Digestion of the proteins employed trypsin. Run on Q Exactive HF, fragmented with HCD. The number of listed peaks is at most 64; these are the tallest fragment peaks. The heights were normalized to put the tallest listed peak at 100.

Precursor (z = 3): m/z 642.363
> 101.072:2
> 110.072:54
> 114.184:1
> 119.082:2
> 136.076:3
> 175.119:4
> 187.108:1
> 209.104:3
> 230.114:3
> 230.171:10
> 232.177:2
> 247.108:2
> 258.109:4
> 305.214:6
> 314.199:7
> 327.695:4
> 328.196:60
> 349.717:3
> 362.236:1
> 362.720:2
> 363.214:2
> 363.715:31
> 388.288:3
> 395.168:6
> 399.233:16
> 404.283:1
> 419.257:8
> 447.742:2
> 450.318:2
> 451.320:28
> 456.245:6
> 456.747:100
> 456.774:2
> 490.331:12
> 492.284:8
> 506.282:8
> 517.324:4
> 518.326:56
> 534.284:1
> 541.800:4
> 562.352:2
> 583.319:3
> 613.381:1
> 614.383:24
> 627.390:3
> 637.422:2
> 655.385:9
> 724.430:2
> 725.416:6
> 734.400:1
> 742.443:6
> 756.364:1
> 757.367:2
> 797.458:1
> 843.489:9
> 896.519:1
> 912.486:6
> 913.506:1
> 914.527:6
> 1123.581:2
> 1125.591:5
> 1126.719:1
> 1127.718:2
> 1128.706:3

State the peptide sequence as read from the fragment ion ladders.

The neutral mass is 1924.067 Da for the 3+ precursor at m/z 642.363.

y series, C-terminal end first, starting from the mass of water plus a proton (19.018):
y1 451.320: +432.302 = K(+304.21)
y2 614.383: +163.063 = Y
y3 742.443: +128.060 = Q
y4 843.489: +101.046 = T
y5 914.527: +71.038 = A
The whole peptide (MH+) lies 1010.55 above the last y ion, matching residues not identified by this step

The b series is read from the N-terminus and starts from a proton (1.007):
b1 362.236: +361.229 = G with the terminal +304.21
b2 419.257: +57.021 = G
b3 518.326: +99.069 = V
b4 655.385: +137.059 = H
b6 797.458: +142.073 = a mass that would fit A + A
b7 912.486: +115.028 = D

Joining the ladders at b 912.486 and y 914.527: 99.07 = V

So far the sequence reads (tmtpro)-GGVH(142.073 Da)DVATQYK(tmtpro), with masses in place of the unread parts.

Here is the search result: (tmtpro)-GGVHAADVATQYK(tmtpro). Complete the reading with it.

142.073 Da is AA, whose residues add up to 142.074.
Whole peptide: calculated 1924.066 Da, measured 1924.067.

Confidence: confident, 99%
Marked peaks: 451.320 (y1+) | 614.383 (y2+) | 742.443 (y3+) | 843.489 (y4+) | 914.527 (y5+) | 362.236 (b1+) | 419.257 (b2+) | 518.326 (b3+) | 655.385 (b4+) | 328.196 (b4++) | 363.715 (b5++) | 797.458 (b6+) | 399.233 (b6++) | 912.486 (b7+) | 456.747 (b7++) | 506.282 (b8++) | 541.800 (b9++) | 724.430 (y3-H2O+) | 725.416 (y3-NH3+) | 363.214 (y3-NH3++) | 896.519 (y5-H2O+) | 447.742 (b7-H2O++) | 583.319 (b10-H2O++) | 490.331 (a3+) | 627.390 (a4+) | 209.104 (internal-HA) | 230.114 (internal-TQ) | 258.109 (internal-AAD) | 395.168 (internal-HAAD) | 101.072 (immonium Q) | 110.072 (immonium H) | 136.076 (immonium Y) | 305.214 (whole tag)